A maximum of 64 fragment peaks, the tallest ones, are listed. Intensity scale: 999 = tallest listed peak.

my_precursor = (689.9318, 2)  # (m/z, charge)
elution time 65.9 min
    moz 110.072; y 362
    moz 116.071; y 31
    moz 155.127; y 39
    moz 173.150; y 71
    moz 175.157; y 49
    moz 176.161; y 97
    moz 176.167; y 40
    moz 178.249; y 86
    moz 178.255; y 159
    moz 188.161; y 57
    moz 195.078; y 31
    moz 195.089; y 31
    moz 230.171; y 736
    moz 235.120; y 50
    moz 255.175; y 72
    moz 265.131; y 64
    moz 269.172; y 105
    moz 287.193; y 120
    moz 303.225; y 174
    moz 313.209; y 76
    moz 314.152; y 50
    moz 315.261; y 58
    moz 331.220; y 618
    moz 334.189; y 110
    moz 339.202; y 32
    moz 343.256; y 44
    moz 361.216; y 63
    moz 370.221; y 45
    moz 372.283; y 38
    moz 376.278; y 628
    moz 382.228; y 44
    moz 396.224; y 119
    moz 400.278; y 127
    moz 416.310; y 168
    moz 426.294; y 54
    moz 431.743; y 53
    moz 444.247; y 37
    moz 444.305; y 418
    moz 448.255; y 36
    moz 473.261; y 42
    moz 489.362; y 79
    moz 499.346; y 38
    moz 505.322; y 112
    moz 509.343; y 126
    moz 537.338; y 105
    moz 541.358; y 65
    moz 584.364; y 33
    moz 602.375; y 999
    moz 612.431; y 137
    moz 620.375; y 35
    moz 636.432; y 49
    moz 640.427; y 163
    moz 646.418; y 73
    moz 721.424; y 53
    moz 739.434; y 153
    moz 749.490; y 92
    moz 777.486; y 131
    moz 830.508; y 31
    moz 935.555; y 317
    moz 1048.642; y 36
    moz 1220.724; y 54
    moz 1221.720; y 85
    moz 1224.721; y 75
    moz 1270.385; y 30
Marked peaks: y1 376.278 | y2 505.322 | y3 602.375 | y4 739.434 | y4²⁺ 370.221 | y6 935.555 | y7 1048.642 | b1 331.220 | b2 444.305 | b3 541.358 | b4 640.427 | b5 777.486 | y3-H2O 584.364 | y4-H2O 721.424 | y4-H2O²⁺ 361.216 | b2-H2O 426.294 | a1 303.225 | a2 416.310 | a4 612.431 | a5 749.490 | int HP 235.120 | int PVH 334.189 | imm(H) 110.072 | intact tag 230.171
Best candidate: (tmt)-TIPVHPEK(tmt) [99%]
Mods: a TMT 6/10/11-plex tag on the N-terminus and a TMT 6/10/11-plex tag on K8; Cleavages seen: 7 of 7; Protein match: Ribose-phosphate pyrophosphokinase (prs, B8FY56); Taxon: Desulfitobacterium hafniense; Cleavage: one end was not made by the enzyme; Stretches of unproven order: none

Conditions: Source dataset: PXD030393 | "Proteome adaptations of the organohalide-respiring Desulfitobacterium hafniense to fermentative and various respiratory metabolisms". Sample organism: Desulfitobacterium hafniense DCB-2. Sample details: strain: DCB-2; material: cells; extract: OFF-Gel peptide fraction; fraction: 09. Protease used: trypsin. Instrument: Orbitrap Fusion Lumos; fragmentation: HCD.